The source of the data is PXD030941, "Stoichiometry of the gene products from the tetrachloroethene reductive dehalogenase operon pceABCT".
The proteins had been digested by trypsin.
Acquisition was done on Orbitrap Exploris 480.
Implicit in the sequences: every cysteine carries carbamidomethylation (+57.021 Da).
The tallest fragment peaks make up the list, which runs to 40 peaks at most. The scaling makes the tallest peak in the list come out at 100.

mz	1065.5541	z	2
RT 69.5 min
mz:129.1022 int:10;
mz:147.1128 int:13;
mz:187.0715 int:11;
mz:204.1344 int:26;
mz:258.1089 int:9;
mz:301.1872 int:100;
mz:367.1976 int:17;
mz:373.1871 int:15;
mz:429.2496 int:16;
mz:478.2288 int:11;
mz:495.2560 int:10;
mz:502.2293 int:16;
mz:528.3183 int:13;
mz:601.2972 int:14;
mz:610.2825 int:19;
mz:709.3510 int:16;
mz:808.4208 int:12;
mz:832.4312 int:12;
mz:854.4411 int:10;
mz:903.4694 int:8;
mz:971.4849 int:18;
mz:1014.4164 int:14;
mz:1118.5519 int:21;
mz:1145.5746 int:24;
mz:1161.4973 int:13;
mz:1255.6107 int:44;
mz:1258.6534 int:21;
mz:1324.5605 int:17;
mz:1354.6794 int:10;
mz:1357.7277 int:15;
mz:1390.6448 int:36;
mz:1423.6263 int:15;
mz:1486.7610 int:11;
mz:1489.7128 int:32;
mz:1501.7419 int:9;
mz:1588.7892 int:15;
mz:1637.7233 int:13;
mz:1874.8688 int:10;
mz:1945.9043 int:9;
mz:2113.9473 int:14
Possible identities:
  IPFALVVGDQEAETDTVAVR (low, 60%)
Identified fragments:
429.2496 → b4
528.3183 → y5-NH3
601.2972 → y11-NH3++
1390.6448 → y13
1489.7128 → y14
1588.7892 → y15